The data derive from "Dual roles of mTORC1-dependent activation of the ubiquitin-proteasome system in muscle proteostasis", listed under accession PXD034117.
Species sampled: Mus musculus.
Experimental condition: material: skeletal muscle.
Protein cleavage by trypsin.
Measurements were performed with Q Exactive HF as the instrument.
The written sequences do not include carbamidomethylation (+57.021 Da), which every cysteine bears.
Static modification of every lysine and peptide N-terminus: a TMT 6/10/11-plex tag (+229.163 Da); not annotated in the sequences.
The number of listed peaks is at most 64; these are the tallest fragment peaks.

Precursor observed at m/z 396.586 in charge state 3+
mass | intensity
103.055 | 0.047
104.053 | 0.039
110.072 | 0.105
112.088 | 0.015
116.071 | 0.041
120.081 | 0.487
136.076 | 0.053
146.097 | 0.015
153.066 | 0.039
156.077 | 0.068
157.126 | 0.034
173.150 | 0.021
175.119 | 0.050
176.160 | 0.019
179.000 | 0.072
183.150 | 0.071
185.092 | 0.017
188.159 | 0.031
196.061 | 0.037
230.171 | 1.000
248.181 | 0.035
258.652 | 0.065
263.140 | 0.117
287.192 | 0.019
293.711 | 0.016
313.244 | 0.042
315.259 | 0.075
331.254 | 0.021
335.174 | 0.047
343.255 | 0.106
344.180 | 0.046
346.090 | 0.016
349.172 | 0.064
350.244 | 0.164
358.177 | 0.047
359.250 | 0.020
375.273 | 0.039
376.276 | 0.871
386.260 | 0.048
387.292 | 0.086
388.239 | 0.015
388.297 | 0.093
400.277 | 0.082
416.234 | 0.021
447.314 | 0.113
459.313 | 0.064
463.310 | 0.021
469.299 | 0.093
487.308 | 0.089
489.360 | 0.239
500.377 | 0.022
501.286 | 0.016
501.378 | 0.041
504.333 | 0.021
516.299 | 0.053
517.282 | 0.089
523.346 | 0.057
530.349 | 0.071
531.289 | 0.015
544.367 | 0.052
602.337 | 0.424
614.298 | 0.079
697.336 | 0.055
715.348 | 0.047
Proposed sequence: IGSDPLK - high
PTMs: only the fixed ones
Bonds covered: 6 of 6
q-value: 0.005
Organism: Mus musculus
Peaks accounted for:
ion	m/z
intact tag	230.171
y3++	293.711
a1+	315.259
b1+	343.255
y1-NH3+	359.250
y1+	376.276
b2+	400.277
a3+	459.313
b3-H2O+	469.299
b3+	487.308
y2+	489.360
b4+	602.337